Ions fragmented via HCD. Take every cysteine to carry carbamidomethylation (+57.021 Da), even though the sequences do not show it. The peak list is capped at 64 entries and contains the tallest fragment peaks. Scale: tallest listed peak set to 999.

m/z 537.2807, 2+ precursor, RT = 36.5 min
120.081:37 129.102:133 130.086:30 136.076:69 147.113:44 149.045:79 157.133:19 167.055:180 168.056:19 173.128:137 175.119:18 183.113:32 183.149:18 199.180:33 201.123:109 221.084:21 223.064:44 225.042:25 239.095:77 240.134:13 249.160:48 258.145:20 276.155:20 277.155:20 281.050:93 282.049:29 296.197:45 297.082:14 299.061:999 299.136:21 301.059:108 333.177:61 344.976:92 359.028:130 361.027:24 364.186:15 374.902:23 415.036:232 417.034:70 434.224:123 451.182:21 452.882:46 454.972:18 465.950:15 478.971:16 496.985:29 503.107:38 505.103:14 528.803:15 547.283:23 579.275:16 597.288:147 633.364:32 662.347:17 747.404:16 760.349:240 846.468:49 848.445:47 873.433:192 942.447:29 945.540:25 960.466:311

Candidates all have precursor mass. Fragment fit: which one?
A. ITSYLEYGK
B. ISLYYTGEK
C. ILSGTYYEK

B
b and y ions matched in the spectrum: 2 for A, 9 for B and 4 for C.

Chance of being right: 99%
Fragment annotation: y1 at 147.113; y2 at 276.155; y3 at 333.177; y4 at 434.224; y5 at 597.288; y6 at 760.349; y7 at 873.433; y8 at 960.466; b2 at 201.123; y1-H2O at 129.102; y1-NH3 at 130.086; y2-H2O at 258.145; y5-H2O at 579.275; y8-H2O at 942.447; b2-H2O at 183.113; b3-H2O at 296.197; a2 at 173.128; int SLY at 364.186; int YTGE at 451.182; Y immonium at 136.076